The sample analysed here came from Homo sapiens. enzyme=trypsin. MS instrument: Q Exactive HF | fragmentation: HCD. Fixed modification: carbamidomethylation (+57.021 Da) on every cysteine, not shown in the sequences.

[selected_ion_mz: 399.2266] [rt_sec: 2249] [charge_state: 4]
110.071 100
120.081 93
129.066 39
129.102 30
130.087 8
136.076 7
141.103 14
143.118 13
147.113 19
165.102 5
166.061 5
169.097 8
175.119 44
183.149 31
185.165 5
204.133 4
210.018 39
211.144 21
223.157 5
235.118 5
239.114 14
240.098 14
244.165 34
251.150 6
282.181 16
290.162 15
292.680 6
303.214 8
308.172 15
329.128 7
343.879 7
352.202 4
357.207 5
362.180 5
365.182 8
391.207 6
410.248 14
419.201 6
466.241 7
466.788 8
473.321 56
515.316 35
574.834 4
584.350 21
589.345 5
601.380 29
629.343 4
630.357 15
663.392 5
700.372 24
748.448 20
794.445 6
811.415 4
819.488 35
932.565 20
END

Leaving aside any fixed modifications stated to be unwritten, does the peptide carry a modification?
No reportable modification.

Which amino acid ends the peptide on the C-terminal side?
Arginine (R).

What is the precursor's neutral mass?
1592.877 Da [(m/z − 1.00728) × 4].

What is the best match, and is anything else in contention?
{"EQGIHPLAFQGLKR": "almost certain"}

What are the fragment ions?
110.07: H immonium | 120.08: F immonium | 175.12: y1 | 183.15: internal PL-CO | 211.14: internal PL | 223.16: internal IH-CO | 235.12: internal HP | 240.10: b2-H2O | 251.15: internal IH | 282.18: internal PLA | 292.68: y5-NH3(2+) | 303.21: y2 | 308.17: internal GIH | 343.88: y9(3+) | 410.25: y7(2+) | 466.79: y8(2+) | 473.32: y4 | 515.32: y9(2+) | 584.35: y5-NH3 | 601.38: y5 | 748.45: y6 | 819.49: y7 | 932.57: y8

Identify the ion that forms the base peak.
The signal at m/z 110.071 is annotated H immonium: the immonium ion of histidine.

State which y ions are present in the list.
y1, y2, y4, y5, y6, y7, y8 and y9.